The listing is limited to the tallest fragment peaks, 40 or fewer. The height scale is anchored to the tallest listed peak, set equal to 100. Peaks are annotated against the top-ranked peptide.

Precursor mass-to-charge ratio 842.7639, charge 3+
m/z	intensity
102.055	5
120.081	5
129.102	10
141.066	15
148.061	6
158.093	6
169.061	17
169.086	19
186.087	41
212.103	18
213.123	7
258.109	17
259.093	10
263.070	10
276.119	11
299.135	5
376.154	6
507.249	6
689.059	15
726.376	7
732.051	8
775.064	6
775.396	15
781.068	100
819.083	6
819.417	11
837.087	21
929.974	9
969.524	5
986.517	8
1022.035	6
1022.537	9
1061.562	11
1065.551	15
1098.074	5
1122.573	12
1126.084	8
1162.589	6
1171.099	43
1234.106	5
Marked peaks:
- y1, 148.061
- y2, 276.119
- y16^2+, 929.974
- y17^2+, 986.517
- y18^2+, 1022.035
- y19^2+, 1065.551
- y20^2+, 1122.573
- y21^2+, 1171.099
- y21^3+, 781.068
- y22^3+, 819.083
- b2, 186.087
- b20^2+, 1061.562
- b21^2+, 1126.084
- y2-H2O, 258.109
- y2-NH3, 259.093
- y14-NH3^2+, 819.417
- y21-NH3^2+, 1162.589
- b2-NH3, 169.061
- a2, 158.093
- precursor-NH3^3+, 837.087
- internal NP, 212.103
- internal PNS, 299.135
- immonium E, 102.055
- immonium F, 120.081
- y18^2+ 13C, 1022.537
Top candidate: ANPNSAIFGGARPREEVVQKEQE
Estimated probability: 90%
Modified residues: none | Chemical formula: C107H172N34O37 | Monoisotopic mass: 2525.2623 Da | Bond coverage: 10 of 22 | Residues the ladder does not order: F8-K20

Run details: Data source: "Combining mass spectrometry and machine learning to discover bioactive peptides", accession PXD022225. Material from Mus musculus was analysed. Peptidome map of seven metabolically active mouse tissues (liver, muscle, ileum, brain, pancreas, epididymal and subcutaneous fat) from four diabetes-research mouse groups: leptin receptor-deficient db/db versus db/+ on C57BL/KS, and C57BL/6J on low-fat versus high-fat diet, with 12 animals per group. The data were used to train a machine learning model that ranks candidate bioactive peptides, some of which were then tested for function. Sample details: material: brain; strain: C57BL/KS; genotype: Lepr db/+; health: lean control; time: age 15 weeks. Digestion protocol: none (no protease). Acquired with HCD fragmentation.